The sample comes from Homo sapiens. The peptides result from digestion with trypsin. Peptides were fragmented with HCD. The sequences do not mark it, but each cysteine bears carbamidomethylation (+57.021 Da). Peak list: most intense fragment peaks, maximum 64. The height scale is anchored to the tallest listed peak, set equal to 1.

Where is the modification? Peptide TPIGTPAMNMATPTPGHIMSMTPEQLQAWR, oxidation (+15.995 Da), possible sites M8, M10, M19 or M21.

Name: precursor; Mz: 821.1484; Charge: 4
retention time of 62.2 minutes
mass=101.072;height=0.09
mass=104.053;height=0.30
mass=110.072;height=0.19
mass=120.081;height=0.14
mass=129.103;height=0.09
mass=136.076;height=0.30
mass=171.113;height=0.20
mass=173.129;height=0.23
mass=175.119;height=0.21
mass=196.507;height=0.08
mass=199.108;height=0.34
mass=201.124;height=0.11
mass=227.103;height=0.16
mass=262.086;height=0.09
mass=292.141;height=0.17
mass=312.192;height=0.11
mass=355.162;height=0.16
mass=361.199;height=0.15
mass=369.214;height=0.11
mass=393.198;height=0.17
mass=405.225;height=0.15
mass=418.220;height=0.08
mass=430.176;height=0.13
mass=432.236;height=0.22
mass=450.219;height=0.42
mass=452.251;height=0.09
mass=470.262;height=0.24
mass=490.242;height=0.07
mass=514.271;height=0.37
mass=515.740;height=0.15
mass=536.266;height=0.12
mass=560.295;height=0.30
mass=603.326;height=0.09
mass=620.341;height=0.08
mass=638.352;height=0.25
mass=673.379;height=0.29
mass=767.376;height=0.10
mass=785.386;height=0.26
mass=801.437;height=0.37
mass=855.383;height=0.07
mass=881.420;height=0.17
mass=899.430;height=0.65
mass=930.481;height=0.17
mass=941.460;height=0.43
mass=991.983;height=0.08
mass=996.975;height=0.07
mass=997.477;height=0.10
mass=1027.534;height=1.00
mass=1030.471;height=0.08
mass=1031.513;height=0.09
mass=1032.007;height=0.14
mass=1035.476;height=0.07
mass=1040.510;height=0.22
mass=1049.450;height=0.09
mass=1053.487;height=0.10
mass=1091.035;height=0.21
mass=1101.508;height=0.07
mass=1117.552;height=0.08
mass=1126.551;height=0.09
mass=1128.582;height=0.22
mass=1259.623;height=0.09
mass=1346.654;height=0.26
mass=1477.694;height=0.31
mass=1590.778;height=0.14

The site is M8, that is, TPIGTPAM[+15.9949]NMATPTPGHIMSMTPEQLQAWR. Ion evidence (b8 at 785.386 and b9 at 899.430) fits M8, not M10. When tested against b9 at 899.430, y16++ at 941.460 and y12 at 1477.694, the placement at M8 holds and the placement at M19 does not. When tested against b9 at 899.430, y16++ at 941.460 and y12 at 1477.694, the placement at M8 holds and the placement at M21 does not.

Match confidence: 0.90
Also possible: PTIGTPAM[+15.9949]NMATPTPGHIMSMTPEQLQAWR, 0.05
Annotation for the first candidate: y1 175.119; y2 361.199; y3 432.236; y4 560.295; y5 673.379; y6 801.437; y7 930.481; y8 1027.534; y8++ 514.271; y9 1128.582; y10 1259.623; y11 1346.654; y12 1477.694; y13 1590.778; y16++ 941.460; y17++ 991.983; y18++ 1040.510; y19++ 1091.035; y20++ 1126.551; b2 199.108; b3 312.192; b4 369.214; b5 470.262; b7 638.352; b8 785.386; b9 899.430; b10 1030.471; b11 1101.508; y18-H2O++ 1031.513; y20-H2O++ 1117.552; b5-H2O 452.251; b7-H2O 620.341; b8-H2O 767.376; b9-H2O 881.420; a2 171.113; internal-PE 227.103; internal-M[+15.9949]N 262.086; internal-PGH 292.141; internal-PEQ 355.162; internal-PGHI 405.225; internal-PAM[+15.9949]N 430.176; internal-PTPGH 490.242; internal-PGHIM 536.266; internal-PTPGHI 603.326; imm. Q 101.072; imm. M 104.053; imm. H 110.072; y18-H2O++ iso1 1032.007